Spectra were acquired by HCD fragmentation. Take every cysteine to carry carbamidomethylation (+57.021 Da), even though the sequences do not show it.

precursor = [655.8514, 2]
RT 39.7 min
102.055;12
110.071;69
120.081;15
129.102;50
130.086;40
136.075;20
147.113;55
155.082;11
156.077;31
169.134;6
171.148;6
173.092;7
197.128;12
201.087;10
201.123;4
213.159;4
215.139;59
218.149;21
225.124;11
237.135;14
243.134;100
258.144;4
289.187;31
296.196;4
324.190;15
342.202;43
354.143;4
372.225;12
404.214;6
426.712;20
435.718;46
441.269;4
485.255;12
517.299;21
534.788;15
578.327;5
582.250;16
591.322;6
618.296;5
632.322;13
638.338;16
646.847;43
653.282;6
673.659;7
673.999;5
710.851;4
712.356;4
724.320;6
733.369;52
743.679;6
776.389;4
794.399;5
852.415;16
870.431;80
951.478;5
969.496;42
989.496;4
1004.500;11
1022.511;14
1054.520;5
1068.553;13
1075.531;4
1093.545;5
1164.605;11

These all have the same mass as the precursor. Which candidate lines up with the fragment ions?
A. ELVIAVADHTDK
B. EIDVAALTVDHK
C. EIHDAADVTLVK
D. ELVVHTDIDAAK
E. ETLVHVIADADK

Answer D: ELVVHTDIDAAK.

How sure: confident
Assigned peaks: a1 = 102.055 | imm. H = 110.071 | y1-H2O = 129.102 | y1-NH3 = 130.086 | y1 = 147.113 | y2-NH3 = 201.123 | internal-LV = 213.159 | a2 = 215.139 | y2 = 218.149 | b2-H2O = 225.124 | internal-VH = 237.135 | b2 = 243.134 | y3 = 289.187 | b3-H2O = 324.190 | b3 = 342.202 | y4 = 404.214 | y8-H2O 2+ = 426.712 | y8 2+ = 435.718 | b4 = 441.269 | y9 2+ = 485.255 | y5 = 517.299 | y10 2+ = 534.788 | b5 = 578.327 | y11 2+ = 591.322 | y6 = 632.322 | precursor-H2O 2+ = 646.847 | y7 = 733.369 | b7-H2O = 776.389 | b7 = 794.399 | y8-H2O = 852.415 | y8 = 870.431 | y9-H2O = 951.478 | y9 = 969.496 | b9-H2O = 1004.500 | b9 = 1022.511 | y10 = 1068.553 | b10-H2O = 1075.531 | b10 = 1093.545